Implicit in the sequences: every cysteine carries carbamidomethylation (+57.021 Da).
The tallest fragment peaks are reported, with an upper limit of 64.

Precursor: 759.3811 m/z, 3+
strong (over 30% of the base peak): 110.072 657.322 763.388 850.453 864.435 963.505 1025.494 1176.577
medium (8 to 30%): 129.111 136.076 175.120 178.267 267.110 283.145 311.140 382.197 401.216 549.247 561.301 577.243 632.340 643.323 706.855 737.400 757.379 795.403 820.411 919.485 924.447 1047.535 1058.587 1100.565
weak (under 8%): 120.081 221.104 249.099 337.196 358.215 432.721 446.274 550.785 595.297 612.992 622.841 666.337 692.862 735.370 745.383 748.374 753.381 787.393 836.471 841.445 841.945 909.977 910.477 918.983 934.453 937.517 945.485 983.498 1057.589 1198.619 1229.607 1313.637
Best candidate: FYEHPIFLEHVTPAGHPER (high, 99%)
Mods: none
Formula: C107H150N28O28
Mass error: +1.8 ppm
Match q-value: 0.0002
Protein: Probable deacetylase protein (RHE_CH00917, Q2KBQ8)
Taxon: Rhizobium etli
Precursor neutral mass: 2275.121 Da
Stretches of unproven order: F1-Y2, P5-I6, G15-H16, P17-E18
Identified fragments: y7 at 763.388 | y8 at 864.435 | y15++ at 850.453 | b9 at 1176.577 | immonium H at 110.072 | b10++ at 657.322 | y9 at 963.505 | b4 at 577.243 | a2 at 283.145 | internal EH at 267.110 | a4 at 549.247 | immonium Y at 136.076 | y10 at 1100.565 | y7++ at 382.197 | b12++ at 757.379 | internal PIFLEH at 737.400 | y1 at 175.120 | y16++ iso1 at 919.485 | b11++ at 706.855 | y3 at 401.216 | b8 at 1047.535 | b2 at 311.140 | immonium F at 120.081 | y11 at 1229.607 | y15-NH3++ at 841.945 | y10++ at 550.785 | y5 at 595.297 | internal EH-H2O at 249.099 | y16-NH3++ at 910.477 | b7 at 934.453 | y15-H2O++ at 841.445 | y16++ at 918.983 | y8++ at 432.721 | b10 at 1313.637 | y16+++ at 612.992 | y17++ at 983.498 | y13++ at 745.383 | internal PIF at 358.215 | y16-H2O++ at 909.977 | y6 at 666.337 | b12-H2O++ at 748.374 | p-H2O+++ at 753.381 | y9-H2O at 945.485

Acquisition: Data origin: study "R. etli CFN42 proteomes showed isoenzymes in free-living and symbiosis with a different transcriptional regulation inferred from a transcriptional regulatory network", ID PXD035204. Species: Rhizobium etli CFN 42. The protease used was trypsin. Acquisition details: instrument LTQ, fragmentation HCD.